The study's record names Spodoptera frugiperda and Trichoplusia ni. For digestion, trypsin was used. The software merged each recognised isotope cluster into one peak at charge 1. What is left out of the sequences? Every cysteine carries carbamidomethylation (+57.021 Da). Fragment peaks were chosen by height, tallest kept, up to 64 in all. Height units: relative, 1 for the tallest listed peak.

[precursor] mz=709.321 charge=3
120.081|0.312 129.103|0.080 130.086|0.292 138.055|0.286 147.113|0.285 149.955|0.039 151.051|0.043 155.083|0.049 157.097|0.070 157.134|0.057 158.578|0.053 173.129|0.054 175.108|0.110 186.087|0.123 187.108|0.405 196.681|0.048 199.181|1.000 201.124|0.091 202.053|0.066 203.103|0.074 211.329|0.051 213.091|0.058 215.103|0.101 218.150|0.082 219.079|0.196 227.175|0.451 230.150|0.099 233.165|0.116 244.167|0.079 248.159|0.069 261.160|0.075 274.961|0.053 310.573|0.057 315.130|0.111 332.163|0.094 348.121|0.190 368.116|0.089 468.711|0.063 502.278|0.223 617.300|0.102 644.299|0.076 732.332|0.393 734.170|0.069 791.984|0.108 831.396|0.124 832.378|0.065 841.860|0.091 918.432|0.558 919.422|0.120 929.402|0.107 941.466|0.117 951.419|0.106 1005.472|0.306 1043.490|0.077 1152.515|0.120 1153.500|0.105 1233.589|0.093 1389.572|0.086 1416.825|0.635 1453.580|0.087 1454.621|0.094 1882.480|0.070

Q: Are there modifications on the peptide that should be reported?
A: Yes, as follows: oxidation on M4 and oxidation on M11.

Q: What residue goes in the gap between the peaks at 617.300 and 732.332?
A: gap=115.032; residue=aspartate (D); residue mass=115.027

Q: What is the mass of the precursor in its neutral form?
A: With 1.00728 as the proton mass, (m/z − 1.00728) × 3 = 2124.941 Da.

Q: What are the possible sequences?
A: IIAM[Oxidation]EVDDASM[Oxidation]SVDDHFAK, secure

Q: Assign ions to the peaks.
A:
ion	m/z
F immonium	120.081
y1-H2O	129.103
y1-NH3	130.086
y1	147.113
int SV	187.108
a2	199.181
y2-NH3	201.124
int VD	215.103
y2	218.150
int AM[Oxidation]	219.079
b2	227.175
int IAM[Oxidation]	332.163
int AM[Oxidation]E	348.121
y4	502.278
y5	617.300
y6	732.332
y7	831.396
y8	918.432
y13	1453.580

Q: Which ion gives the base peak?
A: The peak at m/z 199.181 is assigned to a2, which represents the first 2 residues (II), charge 1+, minus CO.

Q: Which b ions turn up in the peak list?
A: b2.

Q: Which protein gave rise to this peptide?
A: SFRICE_030070 (LOC118281931, A0A2H1W4X7, Spodoptera frugiperda), residues 247 to 265; it is shared, with other genes numbering 1.

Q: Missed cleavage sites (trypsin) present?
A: It has none.